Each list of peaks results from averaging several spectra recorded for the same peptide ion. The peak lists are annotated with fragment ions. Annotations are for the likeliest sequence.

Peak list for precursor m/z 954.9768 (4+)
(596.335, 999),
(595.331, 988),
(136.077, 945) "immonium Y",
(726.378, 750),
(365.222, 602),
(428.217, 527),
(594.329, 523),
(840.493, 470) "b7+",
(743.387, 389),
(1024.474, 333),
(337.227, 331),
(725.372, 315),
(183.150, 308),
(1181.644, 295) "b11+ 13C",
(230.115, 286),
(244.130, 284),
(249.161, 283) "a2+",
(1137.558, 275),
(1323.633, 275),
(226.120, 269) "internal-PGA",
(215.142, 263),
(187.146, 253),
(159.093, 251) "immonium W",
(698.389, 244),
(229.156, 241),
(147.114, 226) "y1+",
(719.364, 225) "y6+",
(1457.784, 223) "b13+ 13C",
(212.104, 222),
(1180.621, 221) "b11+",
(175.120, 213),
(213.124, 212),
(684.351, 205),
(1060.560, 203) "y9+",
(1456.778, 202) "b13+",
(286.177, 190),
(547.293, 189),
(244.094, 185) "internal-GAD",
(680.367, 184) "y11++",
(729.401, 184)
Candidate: LYLISHIPGADYIDTN(+0.98)EVESEPLWNKVSDEQLK 50% or LYLISHIPGADYIDTNEVESEPLWN(+0.98)KVSDEQLK 5%
The doubt is over which residue is modified.

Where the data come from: The sample under study is from Escherichia coli. Fragmentation: HCD.